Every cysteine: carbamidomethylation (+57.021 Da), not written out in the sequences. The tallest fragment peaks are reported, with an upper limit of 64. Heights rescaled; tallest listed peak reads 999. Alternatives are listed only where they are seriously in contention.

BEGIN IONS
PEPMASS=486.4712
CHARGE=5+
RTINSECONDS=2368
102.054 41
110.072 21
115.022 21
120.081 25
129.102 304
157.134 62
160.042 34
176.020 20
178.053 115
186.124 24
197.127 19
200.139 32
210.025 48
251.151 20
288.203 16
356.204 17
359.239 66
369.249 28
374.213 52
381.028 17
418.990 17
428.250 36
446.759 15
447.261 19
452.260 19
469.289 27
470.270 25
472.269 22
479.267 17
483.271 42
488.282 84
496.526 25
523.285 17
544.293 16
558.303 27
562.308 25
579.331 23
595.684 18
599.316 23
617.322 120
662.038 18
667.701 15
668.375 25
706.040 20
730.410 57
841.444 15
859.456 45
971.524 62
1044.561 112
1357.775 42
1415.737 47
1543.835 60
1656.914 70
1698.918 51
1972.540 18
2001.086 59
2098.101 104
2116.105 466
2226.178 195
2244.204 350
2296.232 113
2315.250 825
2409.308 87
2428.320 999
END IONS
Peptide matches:
#1 LAKDSEKLKEEIGKELEELRA [0.99]
Elemental formula: C105H182N28O37
Calculated mass: 2427.3221 Da
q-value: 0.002
Protein: Apolipoprotein A-IV (APOA4, P06727)
Protein's organism: Homo sapiens
Interpreted peaks:
  102.054 Imm-E
  157.134 a2
  186.124 int. GK
  200.139 int. AK
  359.239 y3
  428.250 b4
  470.270 y4-H2O
  488.282 y4
  579.331 y10++
  595.684 y15+++
  599.316 y5-H2O
  617.322 y5
  667.701 y17+++
  706.040 y18+++
  730.410 y6
  841.444 y7-H2O
  859.456 y7
  1044.561 y9
  1415.737 y12
  1543.835 y13
  1656.914 y14
  1698.918 b15
  2001.086 y17
  2098.101 y18-H2O
  2116.105 y18
  2226.178 y19-H2O
  2244.204 y19
  2315.250 y20
  2428.320 precursor

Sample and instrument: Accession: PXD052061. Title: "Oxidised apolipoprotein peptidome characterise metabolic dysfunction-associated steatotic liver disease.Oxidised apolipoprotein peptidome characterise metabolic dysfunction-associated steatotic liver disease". Biological source: Homo sapiens. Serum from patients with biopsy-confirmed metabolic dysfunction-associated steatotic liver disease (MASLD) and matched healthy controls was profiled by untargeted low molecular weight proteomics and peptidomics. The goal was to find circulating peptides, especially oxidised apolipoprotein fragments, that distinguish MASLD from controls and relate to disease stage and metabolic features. Sample details: material: serum. The peptides under study were measured in the absence of a protease digestion step. Instrument = Q Exactive.